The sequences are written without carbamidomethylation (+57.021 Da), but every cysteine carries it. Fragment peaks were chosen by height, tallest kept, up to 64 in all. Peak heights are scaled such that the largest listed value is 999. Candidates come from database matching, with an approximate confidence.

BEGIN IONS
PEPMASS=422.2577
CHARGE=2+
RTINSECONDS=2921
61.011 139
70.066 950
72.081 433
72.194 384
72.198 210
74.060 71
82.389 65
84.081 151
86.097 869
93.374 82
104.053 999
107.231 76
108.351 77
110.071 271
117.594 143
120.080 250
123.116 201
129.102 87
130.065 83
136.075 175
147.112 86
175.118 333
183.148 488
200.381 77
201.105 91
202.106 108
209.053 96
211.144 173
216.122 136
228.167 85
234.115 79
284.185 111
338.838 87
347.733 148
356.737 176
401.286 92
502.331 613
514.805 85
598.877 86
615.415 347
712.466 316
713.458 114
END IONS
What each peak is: P immonium (70.066); T immonium (74.060); L/I immonium (86.097); M immonium (104.053); y_1 (175.118); int PL-28 (183.148); a_2 (201.105); int PL (211.144); y_6-18^2 (347.733); y_6^2 (356.737); y_3 (401.286); y_4 (502.331); y_5 (615.415); y_6 (712.466)
Interpretation: MPLTILR
Est. probability: 99%
Molecular formula: C38H70N10O9S
Theoretical neutral mass: 842.5048 Da
Mass error: -4.7 ppm
Matched intensity: 59%
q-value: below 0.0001
Protein: Squalene--hopene cyclase (shc, A0A0K2G895)
Neutral mass: 842.501 Da
Order taken from the database: none

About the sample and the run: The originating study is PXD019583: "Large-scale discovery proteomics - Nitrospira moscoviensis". Species sampled: Nitrospira moscoviensis. Experimental condition: run type: fraction series; strain: M-1; genome: NZ_CP011801.1; material: cells; medium: NOB mineral salts medium with nitrite; setting: membrane bioreactor, steady state; extract: soluble protein fraction, high pH reversed-phase fractionated; fraction: high pH fraction 8. Peptides were generated by digestion with trypsin. For these measurements the instrument was Q Exactive.